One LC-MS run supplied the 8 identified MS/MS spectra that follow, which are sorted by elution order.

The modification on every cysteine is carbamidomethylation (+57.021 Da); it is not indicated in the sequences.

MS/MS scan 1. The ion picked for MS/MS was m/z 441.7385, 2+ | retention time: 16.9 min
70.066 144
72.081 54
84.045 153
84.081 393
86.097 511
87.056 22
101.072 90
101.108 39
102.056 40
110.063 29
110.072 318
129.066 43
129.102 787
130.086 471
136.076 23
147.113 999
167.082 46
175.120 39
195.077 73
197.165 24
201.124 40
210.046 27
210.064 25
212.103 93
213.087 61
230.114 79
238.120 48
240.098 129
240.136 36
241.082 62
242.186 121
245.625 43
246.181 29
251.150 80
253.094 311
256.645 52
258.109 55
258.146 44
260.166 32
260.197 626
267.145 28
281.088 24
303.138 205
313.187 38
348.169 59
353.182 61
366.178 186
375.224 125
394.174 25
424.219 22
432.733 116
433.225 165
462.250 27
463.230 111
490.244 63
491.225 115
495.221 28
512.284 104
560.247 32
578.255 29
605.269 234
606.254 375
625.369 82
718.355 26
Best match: QELHDLK 0.99
Intensity explained: 85%
Order not shown by the fragments: Q1-E2
Identified fragments: y(1) at 147.113; y(2) at 260.197; y(3) at 375.224; y(4) at 512.284; y(4)²⁺ at 256.645; y(5) at 625.369; y(5)²⁺ at 313.187; b(2) at 258.109; y(1)-H2O at 129.102; y(1)-NH3 at 130.086; y(2)-H2O at 242.186; b(2)-H2O at 240.098; b(2)-NH3 at 241.082; b(3)-H2O at 353.182; b(4)-H2O at 490.244; b(4)-NH3 at 491.225; b(4)-H2O²⁺ at 245.625; b(5)-H2O at 605.269; b(5)-NH3 at 606.254; b(5)-H2O²⁺ at 303.138; b(6)-H2O at 718.355; a(1) at 101.072; a(2) at 230.114; precursor-H2O²⁺ at 432.733; precursor-NH3²⁺ at 433.225; int. LH at 251.150; int. HD at 253.094; int. LHD at 366.178; int. ELHD at 495.221; imm E-H2O at 84.045; imm K-NH3 at 84.081; imm L/I at 86.097; imm K at 101.108; imm E at 102.056; imm H at 110.072

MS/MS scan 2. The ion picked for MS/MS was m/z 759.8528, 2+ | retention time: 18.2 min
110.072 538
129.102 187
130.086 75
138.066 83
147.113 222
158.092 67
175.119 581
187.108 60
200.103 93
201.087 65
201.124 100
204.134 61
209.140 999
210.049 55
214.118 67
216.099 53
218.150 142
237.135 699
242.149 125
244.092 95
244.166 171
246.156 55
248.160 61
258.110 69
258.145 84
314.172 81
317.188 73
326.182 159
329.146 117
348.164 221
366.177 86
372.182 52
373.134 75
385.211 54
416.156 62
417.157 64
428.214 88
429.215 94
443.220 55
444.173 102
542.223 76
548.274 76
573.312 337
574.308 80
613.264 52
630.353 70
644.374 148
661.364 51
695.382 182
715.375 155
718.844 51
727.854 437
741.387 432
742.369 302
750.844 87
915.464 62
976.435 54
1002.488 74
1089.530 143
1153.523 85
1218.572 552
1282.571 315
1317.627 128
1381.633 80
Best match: HVESSGNM(+15.99)LSNTAR 0.99
Intensity explained: 50%
Source protein: Vacuolar protein sorting-associated protein 13 (vps-13a, Q94010)
Order not shown by the fragments: S4-M8, S10-T12
Identified fragments: y(1) at 175.119; y(2) at 246.156; y(5) at 548.274; y(6) at 661.364; y(11) at 1153.523; y(12) at 1282.571; y(13) at 1381.633; b(2) at 237.135; b(3) at 366.177; y(1)-NH3 at 158.092; y(9)-CH4SO at 915.464; y(11)-CH4SO at 1089.530; y(12)-CH4SO at 1218.572; b(3)-H2O at 348.164; a(2) at 209.140; precursor-CH4SO²⁺ at 727.854; precursor-H2O²⁺ at 750.844; imm H at 110.072

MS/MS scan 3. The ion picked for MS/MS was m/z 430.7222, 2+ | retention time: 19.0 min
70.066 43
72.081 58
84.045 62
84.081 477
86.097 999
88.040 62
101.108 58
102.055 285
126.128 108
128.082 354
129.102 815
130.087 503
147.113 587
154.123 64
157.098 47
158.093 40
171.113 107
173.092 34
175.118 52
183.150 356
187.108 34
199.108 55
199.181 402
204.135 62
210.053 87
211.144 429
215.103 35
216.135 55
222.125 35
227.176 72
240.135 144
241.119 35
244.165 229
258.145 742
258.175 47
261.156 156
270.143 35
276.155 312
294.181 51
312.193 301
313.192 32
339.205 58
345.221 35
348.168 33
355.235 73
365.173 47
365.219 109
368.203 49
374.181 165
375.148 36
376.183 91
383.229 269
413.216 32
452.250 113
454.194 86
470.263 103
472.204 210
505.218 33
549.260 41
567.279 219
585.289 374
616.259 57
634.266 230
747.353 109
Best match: LPTADSEK 0.98
Intensity explained: 71%
Source protein: Neurofilament heavy polypeptide-like (CELE_H39E23.3, Q564Q6)
Order not shown by the fragments: D5-S6
Identified fragments: y(1) at 147.113; y(2) at 276.155; y(7) at 747.353; y(7)²⁺ at 374.181; b(2) at 211.144; b(3) at 312.193; b(4) at 383.229; b(6) at 585.289; y(1)-H2O at 129.102; y(1)-NH3 at 130.087; y(2)-H2O at 258.145; y(7)-H2O²⁺ at 365.173; b(3)-H2O at 294.181; b(4)-H2O at 365.219; b(6)-H2O at 567.279; a(2) at 183.150; a(4) at 355.235; int. PT-CO at 171.113; int. TA at 173.092; int. PT at 199.108; int. PTA at 270.143; int. PTADS at 472.204; imm P at 70.066; imm E-H2O at 84.045; imm K-NH3 at 84.081; imm L/I at 86.097; imm D at 88.040; imm K at 101.108; imm E at 102.055

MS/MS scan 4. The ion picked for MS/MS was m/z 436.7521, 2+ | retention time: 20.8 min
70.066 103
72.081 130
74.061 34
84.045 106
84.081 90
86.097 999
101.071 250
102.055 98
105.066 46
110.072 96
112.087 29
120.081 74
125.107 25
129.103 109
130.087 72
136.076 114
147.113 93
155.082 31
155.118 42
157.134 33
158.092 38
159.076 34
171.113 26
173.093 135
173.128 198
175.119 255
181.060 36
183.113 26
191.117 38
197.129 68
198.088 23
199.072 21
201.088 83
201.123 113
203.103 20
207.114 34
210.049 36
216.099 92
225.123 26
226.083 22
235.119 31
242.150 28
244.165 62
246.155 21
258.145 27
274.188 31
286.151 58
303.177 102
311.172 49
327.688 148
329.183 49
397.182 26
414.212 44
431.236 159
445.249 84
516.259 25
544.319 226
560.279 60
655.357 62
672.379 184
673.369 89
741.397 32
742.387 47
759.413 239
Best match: LSQLQQR 0.99
Intensity explained: 59%
Source protein: MICOS complex subunit MIC19 (chch-3, Q21551)
Order not shown by the fragments: none
Identified fragments: y(1) at 175.119; y(2) at 303.177; y(3) at 431.236; y(4) at 544.319; y(5) at 672.379; y(6) at 759.413; b(2) at 201.123; b(3) at 329.183; y(1)-NH3 at 158.092; y(2)-NH3 at 286.151; y(3)-NH3 at 414.212; y(5)-NH3 at 655.357; y(6)-H2O at 741.397; y(6)-NH3 at 742.387; b(2)-H2O at 183.113; b(3)-H2O at 311.172; a(2) at 173.128; int. SQ-H2O at 198.088; int. SQ at 216.099; int. QL at 242.150; imm Q-NH3 at 84.045; imm L/I at 86.097; imm Q at 101.071; imm R-NH3 at 112.087

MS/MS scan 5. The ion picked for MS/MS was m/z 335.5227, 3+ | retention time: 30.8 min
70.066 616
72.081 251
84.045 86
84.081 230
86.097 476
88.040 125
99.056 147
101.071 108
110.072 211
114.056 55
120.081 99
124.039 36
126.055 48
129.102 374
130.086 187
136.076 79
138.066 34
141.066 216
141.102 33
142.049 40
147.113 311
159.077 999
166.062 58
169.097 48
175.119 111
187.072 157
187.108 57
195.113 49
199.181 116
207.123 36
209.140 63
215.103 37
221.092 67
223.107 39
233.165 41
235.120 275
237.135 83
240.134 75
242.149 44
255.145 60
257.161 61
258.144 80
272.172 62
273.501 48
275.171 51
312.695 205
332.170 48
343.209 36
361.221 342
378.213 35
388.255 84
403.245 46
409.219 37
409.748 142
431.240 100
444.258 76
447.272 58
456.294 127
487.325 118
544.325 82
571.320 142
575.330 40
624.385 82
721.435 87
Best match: DAPPHVLQK 0.99
Intensity explained: 76%
Source protein: Peptidase M3A/M3B catalytic domain-containing protein (eelo-2, O62512)
Order not shown by the fragments: D1-A2
Identified fragments: y(1) at 147.113; y(2) at 275.171; y(3) at 388.255; y(4) at 487.325; y(5) at 624.385; y(5)²⁺ at 312.695; y(6) at 721.435; y(6)²⁺ at 361.221; y(7)²⁺ at 409.748; y(7)³⁺ at 273.501; b(2) at 187.072; y(1)-H2O at 129.102; y(1)-NH3 at 130.086; y(2)-H2O at 257.161; y(2)-NH3 at 258.144; a(1) at 88.040; a(2) at 159.077; int. AP-CO at 141.102; int. AP at 169.097; int. PP at 195.113; int. PH-CO at 207.123; int. HV-CO at 209.140; int. PH at 235.120; int. HV at 237.135; int. LQ at 242.149; int. PPH at 332.170; int. PPHV at 431.240; int. PHVL at 447.272; int. PPHVL at 544.325; int. PHVLQ at 575.330; imm P at 70.066; imm V at 72.081; imm Q-NH3 at 84.045; imm K-NH3 at 84.081; imm L/I at 86.097; imm Q at 101.071; imm H at 110.072

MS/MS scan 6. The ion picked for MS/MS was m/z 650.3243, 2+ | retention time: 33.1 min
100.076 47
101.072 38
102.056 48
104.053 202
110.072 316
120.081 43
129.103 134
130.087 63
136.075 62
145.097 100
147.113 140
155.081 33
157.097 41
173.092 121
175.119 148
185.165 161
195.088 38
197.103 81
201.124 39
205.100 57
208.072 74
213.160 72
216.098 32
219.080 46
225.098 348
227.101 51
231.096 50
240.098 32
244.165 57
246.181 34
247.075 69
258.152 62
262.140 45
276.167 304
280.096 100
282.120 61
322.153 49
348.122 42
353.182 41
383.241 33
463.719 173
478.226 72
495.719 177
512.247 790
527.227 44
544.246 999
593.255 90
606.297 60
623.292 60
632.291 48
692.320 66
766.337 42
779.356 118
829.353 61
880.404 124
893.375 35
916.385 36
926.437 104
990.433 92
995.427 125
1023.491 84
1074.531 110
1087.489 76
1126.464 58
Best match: IVPPEQQGEM(+15.99)R 0.98
Intensity explained: 45%
Source protein: BRO1 domain-containing protein (ego-2, H8ESG1)
Order not shown by the fragments: I1-V2, E5-E9
Identified fragments: y(1) at 175.119; y(2) at 322.153; y(7) at 893.375; y(8) at 990.433; y(8)²⁺ at 495.719; y(9) at 1087.489; y(9)²⁺ at 544.246; b(2) at 213.160; y(8)-CH4SO at 926.437; y(8)-CH4SO²⁺ at 463.719; y(9)-CH4SO at 1023.491; y(9)-CH4SO²⁺ at 512.247; a(2) at 185.165; imm Q at 101.072; imm E at 102.056; imm M at 104.053

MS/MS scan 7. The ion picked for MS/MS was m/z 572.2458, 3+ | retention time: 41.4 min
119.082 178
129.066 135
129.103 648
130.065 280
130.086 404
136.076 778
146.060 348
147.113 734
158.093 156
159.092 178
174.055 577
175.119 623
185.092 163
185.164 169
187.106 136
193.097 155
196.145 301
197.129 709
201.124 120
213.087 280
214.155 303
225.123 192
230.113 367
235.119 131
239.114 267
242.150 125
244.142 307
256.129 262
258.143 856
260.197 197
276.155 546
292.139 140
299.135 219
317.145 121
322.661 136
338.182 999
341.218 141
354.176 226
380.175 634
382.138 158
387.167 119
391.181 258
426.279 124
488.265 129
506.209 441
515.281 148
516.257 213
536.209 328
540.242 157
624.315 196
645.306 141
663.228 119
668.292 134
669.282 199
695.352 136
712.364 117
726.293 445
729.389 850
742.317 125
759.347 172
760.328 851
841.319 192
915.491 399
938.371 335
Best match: QLGPHEDPDGYDDEK 0.99
Intensity explained: 47%
Source protein: Chitin-binding domain protein cbd-1 (cbd-1, O45599)
Order not shown by the fragments: Q1-L2, G3-D7, G10-Y11
Identified fragments: y(1) at 147.113; y(2) at 276.155; y(3) at 391.181; y(4) at 506.209; y(6) at 726.293; y(7) at 841.319; y(8) at 938.371; b(2) at 242.150; y(1)-H2O at 129.103; y(1)-NH3 at 130.086; y(2)-H2O at 258.143; b(2)-NH3 at 225.123; b(5)-NH3 at 516.257; b(6)-H2O²⁺ at 322.661; b(7)-H2O at 759.347; b(7)-NH3 at 760.328; b(7)-H2O²⁺ at 380.175; a(2) at 214.155; int. DP-CO at 185.092; int. DP at 213.087; int. PH at 235.119; int. GPH at 292.139; int. HED at 382.138; int. PDGYDD at 663.228; imm Y at 136.076

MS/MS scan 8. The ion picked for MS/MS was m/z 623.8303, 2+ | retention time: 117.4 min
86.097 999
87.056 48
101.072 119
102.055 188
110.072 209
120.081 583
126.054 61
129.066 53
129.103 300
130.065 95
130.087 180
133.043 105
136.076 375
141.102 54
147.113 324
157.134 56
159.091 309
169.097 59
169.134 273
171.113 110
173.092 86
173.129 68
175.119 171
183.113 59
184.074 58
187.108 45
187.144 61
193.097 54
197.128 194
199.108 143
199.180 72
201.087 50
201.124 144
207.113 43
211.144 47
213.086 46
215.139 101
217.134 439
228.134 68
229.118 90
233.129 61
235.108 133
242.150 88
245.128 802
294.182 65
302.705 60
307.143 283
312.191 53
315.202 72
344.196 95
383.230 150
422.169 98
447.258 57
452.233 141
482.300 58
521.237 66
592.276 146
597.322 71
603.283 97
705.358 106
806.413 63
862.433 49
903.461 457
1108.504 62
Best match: FPVPTIAVDCK 0.99
Intensity explained: 65%
Source protein: Phosphatidylinositol-glycan biosynthesis class X protein (pigx-1, Q9GYH8)
Order not shown by the fragments: F1-P2
Identified fragments: y(1) at 147.113; y(2) at 307.143; y(3) at 422.169; y(4) at 521.237; y(5) at 592.276; y(6) at 705.358; y(7) at 806.413; y(8) at 903.461; y(8)²⁺ at 452.233; b(2) at 245.128; b(3) at 344.196; y(1)-H2O at 129.103; y(1)-NH3 at 130.087; a(2) at 217.134; int. PV-CO at 169.134; int. AV at 171.113; int. TI-CO at 187.144; int. PV at 197.128; int. PT at 199.108; int. TI at 215.139; int. PVP at 294.182; int. PTI at 312.191; int. PTIA at 383.230; int. PTIAV at 482.300; int. PTIAVD at 597.322; imm L/I at 86.097; imm F at 120.081; imm C(cam) at 133.043

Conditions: Species in the dataset: Caenorhabditis elegans and Homo sapiens. The protease used was trypsin. Instrument: Q Exactive HF, HCD.